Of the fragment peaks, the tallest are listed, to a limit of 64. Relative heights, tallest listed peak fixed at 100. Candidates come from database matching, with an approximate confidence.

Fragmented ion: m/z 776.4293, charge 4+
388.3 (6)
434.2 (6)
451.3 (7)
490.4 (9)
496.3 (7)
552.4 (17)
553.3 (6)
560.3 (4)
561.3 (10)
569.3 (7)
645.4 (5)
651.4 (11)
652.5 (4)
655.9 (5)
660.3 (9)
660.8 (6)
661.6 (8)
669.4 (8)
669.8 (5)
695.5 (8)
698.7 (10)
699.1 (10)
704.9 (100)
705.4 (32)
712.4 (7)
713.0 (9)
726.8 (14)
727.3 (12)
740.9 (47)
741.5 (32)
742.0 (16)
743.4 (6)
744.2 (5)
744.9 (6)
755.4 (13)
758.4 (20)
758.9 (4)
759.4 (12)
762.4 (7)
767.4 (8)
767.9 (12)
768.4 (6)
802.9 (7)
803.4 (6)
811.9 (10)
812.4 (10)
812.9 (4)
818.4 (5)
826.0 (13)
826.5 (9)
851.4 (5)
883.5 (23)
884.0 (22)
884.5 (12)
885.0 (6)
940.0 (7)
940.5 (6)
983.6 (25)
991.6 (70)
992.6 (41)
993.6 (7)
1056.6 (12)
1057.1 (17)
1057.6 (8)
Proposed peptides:
* ESK[+304.2071]EEETSIDVAGK[+304.2071]PNEVTK[+304.2071], probability 0.99
Mods: a TMTpro tag on K3, a TMTpro tag on K14 and a TMTpro tag on K20; Elemental formula: C115[13C]21H227N27[15N]6O47; Share of listed intensity explained: 48%; Source protein: Monocarboxylate transporter 1 (SLC16A1, P53985); Residues: 460-479; Species: Homo sapiens; Residues whose order the peaks leave open: E1-T7, V11-A12, G13-K14, P15-E17
Labelled peaks: 704.9 is b14^3, 991.6 is y6, 740.9 is y8^2, 992.6 is y6+i, 983.6 is y13^2, 883.5 is y11^2, 552.4 is y2, 1057.1 is b14^2, 726.8 is b10^2, 826.0 is y10^2, 651.4 is y3, 811.9 is b12^2, 451.3 is y1, 940.0 is y12^2, 553.3 is y2+i, 652.5 is y3+i

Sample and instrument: Sample species: Homo sapiens. Ramos cells treated with competitors (50 µM, 3 h) then alkyne probes (10 µM, 1 h); lysate click-conjugated to biotin-azide, streptavidin-enriched, on-bead trypsin digest, TMT labelled, fractionated; C18 nanoLC, Orbitrap MS3-based TMT quantification. Sample conditions: strain: Ramos; material: cells; extract: streptavidin enrichment of probe-labelled proteins (protein-directed ABPP); method: TMT multiplex, MS3, Orbitrap; multiplexed conditions: DMSO or competitors FWG-1A, FWG-1B, FWG-2A, FWG-2B (50 µM, 3 h) followed by alkyne probes FWG-3A, FWG-3B, FWG-4A, FWG-4B (10 µM, 1 h); fraction: 05. Digestion enzyme: trypsin. Fragmentation: CID. Low-resolution MS/MS; allow 0.5 m/z on fragment masses.